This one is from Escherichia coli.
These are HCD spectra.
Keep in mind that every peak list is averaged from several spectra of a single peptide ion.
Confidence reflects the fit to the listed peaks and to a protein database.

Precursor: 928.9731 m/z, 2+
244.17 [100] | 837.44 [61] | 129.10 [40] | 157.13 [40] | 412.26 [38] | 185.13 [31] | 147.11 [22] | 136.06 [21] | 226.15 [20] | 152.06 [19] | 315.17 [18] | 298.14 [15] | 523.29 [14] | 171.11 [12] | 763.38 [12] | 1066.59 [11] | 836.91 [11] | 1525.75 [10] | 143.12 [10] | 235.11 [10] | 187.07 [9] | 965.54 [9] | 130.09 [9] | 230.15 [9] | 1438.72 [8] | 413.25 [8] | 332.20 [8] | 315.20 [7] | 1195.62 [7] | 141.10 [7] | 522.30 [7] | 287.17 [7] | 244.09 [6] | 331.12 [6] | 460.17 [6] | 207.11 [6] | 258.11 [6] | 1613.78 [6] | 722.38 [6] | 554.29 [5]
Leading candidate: ALFSGGEETKPAEQPAPK
Confidence in the match: high, 99%
Modified residues: none | Elemental formula: C82H129N21O28 | Order not fixed by the main ion series: A1-L2, G5-E7, P11-Q14
Fragment ions: y1 = 147.11; y2 = 244.17; y3 = 315.20; y4 = 412.26; y8 = 837.44; y9 = 965.54; y10 = 1066.59; y11 = 1195.62; y14 = 1438.72; y15 = 1525.75; y15++ = 763.38; y16++ = 836.91; b2 = 185.13; b3 = 332.20; b16 = 1613.78; y1-H2O = 129.10; y1-NH3 = 130.09; y2-H2O = 226.15; y5-NH3 = 523.29; y7-H2O = 722.38; a2 = 157.13; int GE = 187.07; int FS-CO = 207.11; int TK = 230.15; int FS = 235.11; int GGE = 244.09; int EQ = 258.11; int PAE = 298.14; int SGGE = 331.12; y4 13C = 413.25